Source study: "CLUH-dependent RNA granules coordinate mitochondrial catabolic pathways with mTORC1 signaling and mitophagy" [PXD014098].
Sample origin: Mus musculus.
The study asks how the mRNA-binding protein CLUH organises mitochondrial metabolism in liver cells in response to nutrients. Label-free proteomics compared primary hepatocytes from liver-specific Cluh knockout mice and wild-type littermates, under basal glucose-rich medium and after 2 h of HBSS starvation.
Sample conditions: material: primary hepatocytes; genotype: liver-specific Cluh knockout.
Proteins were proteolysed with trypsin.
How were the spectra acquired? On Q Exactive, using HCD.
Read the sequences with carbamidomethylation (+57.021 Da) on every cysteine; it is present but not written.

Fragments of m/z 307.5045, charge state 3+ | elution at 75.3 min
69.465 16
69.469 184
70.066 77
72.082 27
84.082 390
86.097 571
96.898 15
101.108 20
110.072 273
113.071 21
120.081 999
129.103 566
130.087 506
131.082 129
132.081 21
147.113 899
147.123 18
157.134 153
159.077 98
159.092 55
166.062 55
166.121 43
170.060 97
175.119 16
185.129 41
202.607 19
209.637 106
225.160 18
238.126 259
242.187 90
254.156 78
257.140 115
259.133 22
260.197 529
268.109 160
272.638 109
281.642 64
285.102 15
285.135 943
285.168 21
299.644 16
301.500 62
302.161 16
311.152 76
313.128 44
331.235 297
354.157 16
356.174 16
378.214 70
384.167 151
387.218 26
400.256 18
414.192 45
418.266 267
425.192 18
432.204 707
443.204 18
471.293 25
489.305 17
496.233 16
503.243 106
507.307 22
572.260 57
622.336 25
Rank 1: FHFASALK
Estimated confidence: 99%
Other candidates: none found
Formula: C45H65N11O10; Theoretical neutral mass: 919.4916 Da; Backbone bonds with an ion: 7 of 7; Measured neutral mass: 919.492 Da; Residues the ladder does not order: none
Ions assigned: {"y1 +K": 147.113, "y2 +L": 260.197, "y3 +A": 331.235, "y3++": 166.121, "y4 +S": 418.266, "y4++": 209.637, "y5 +A": 489.305, "y7++ +HF": 387.218, "b2 +FH": 285.135, "b3 +F": 432.204, "b4 +A": 503.243, "y1-H2O": 129.103, "y1-NH3": 130.087, "y2-H2O": 242.187, "y4-H2O": 400.256, "y5-H2O": 471.293, "y7-H2O++": 378.214, "b3-H2O": 414.192, "b5-H2O": 572.260, "a2": 257.140, "p-H2O+++": 301.500, "int(AS-CO)": 131.082, "int(AL-CO)": 157.134, "int(AS)": 159.077, "int(AL)": 185.129, "int(HFA)": 356.174, "int(HFAS)": 443.204, "immonium K-NH3": 84.082, "immonium L/I": 86.097, "immonium K": 101.108, "immonium H": 110.072, "immonium F": 120.081}